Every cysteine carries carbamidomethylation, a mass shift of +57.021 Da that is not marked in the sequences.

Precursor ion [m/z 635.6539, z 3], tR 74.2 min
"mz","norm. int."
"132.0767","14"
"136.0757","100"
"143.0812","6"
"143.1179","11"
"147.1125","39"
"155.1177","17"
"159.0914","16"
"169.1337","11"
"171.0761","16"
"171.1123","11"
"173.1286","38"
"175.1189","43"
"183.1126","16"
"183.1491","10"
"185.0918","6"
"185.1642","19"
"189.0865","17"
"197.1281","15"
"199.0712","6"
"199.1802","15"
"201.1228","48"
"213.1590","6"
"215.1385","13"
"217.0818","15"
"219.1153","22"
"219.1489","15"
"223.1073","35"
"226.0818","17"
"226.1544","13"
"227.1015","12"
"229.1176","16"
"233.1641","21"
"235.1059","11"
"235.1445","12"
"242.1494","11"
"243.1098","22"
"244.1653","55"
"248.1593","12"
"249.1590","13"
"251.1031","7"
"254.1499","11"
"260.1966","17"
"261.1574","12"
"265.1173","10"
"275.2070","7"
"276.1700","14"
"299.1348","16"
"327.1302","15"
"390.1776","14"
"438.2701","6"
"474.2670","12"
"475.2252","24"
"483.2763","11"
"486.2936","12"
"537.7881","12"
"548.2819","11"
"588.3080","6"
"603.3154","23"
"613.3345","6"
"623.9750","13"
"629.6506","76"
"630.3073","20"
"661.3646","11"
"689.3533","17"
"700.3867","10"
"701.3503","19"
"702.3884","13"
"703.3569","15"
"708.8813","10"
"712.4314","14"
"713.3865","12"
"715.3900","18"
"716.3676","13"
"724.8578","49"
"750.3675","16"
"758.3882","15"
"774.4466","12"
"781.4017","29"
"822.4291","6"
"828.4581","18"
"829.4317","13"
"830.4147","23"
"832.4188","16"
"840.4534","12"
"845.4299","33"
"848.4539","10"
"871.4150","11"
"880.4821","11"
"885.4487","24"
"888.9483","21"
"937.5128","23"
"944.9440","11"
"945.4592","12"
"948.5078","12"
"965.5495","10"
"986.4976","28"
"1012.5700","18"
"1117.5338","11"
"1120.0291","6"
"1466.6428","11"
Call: QSGALNELRDAFEVAER (secure, 99%)
Mods: none | Theoretical neutral mass: 1903.9388 Da | Explained intensity: 17% | Bonds covered: 7 of 16 | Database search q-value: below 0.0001 | Measured neutral mass: 1903.940 Da
Fragment assignments: 175.1189 y1, 199.0712 b2-NH3, 327.1302 b4-NH3, 474.2670 y4, 603.3154 y5, 629.6506 precursor-H2O³⁺, 724.8578 y12²⁺, 781.4017 y13²⁺, 845.4299 y15²⁺, 888.9483 y16²⁺

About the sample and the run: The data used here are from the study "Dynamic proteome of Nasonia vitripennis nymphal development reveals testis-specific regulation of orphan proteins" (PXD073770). Taxon: Nasonia vitripennis. Digestion of the proteins employed trypsin. The measurements were made on Q Exactive HF.